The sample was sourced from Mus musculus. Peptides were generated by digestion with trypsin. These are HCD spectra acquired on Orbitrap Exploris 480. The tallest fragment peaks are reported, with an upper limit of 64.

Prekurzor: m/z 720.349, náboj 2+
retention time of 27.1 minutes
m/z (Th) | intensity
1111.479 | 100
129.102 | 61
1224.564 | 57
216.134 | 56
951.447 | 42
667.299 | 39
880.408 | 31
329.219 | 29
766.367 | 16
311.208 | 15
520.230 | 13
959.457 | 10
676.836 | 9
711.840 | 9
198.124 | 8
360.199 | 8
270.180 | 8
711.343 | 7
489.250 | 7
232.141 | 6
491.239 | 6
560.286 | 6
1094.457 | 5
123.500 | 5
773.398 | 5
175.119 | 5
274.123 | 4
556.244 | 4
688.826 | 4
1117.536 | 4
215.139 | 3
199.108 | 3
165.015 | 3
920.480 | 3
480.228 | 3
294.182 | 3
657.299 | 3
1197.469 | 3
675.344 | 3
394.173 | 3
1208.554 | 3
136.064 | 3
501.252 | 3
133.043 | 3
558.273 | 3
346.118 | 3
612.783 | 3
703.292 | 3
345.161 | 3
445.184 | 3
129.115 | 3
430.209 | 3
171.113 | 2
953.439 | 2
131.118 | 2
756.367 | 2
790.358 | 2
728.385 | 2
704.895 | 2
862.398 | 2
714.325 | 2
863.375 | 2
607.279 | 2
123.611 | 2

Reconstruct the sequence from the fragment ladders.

For precursor m/z 720.349 and charge 2+: neutral mass 1438.683 Da.

y series, read from the C-terminus, starting from water plus a proton (19.018):
y1 175.119: +156.101 = R
y2 232.141: +57.022 = G
y(n) 360.199: +128.058 = a gap that could be Q, or A + G
y(n) 520.230: +160.031 = C(+57.02)
y(n) 667.299: +147.069 = F
y(n) 766.367: +99.068 = V
y(n) 880.408: +114.041 = N
y(n) 951.447: +71.039 = A
y(n) 1111.479: +160.032 = C(+57.02)
y(n) 1224.564: +113.085 = L/I
Gap from the last y ion to MH+: 215.13 = a gap that could be K + S

Here is the b series, read from the N-terminus and starting from a proton (1.007):
b2 216.134: +215.127 = a gap that could be K + S
b3 329.219: +113.085 = L/I
b4 489.250: +160.031 = C(+57.02)
b5 560.286: +71.036 = A
b7 773.398: +213.112 = a gap that could be G + R, or N + V
b(n) 1208.554: +435.156 = an unassigned stretch
Subtracting water and the last b ion from MH+: 213.13 = a gap that could be G + R, or N + V

Partial sequence: [gap 215.127]LC[Carbamidomethyl]ANVFC[Carbamidomethyl][gap 128.058]GR. Mass does not tell L from I, so L stands for either.

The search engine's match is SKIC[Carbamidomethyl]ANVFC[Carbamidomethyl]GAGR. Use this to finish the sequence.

SK accounts for the 215.127 gap (calc. 215.127).
GA accounts for the 128.058 gap (calc. 128.059).
Its calculated mass is 1438.681 Da, and the precursor gives 1438.683.

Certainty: confident, 99%
Fragment annotation:
  129.115 immonium R
  133.043 immonium C(cam)
  175.119 y1+
  198.124 b2-H2O+
  199.108 b2-NH3+
  216.134 b2+
  232.141 y2+
  274.123 internal IC[Carbamidomethyl]
  311.208 b3-H2O+
  329.219 b3+
  345.161 internal IC[Carbamidomethyl]A
  346.118 internal C[Carbamidomethyl]AN
  360.199 y4+
  445.184 internal C[Carbamidomethyl]ANV
  489.250 b4+
  520.230 y5+
  556.244 y10++
  560.286 b5+
  612.783 y11++
  657.299 b6-NH3+
  667.299 y6+
  676.836 y12++
  711.343 prec-H2O++
  711.840 prec-NH3++
  756.367 b7-NH3+
  766.367 y7+
  773.398 b7+
  880.408 y8+
  951.447 y9+
  1094.457 y10-NH3+
  1111.479 y10+
  1208.554 b11+
  1224.564 y11+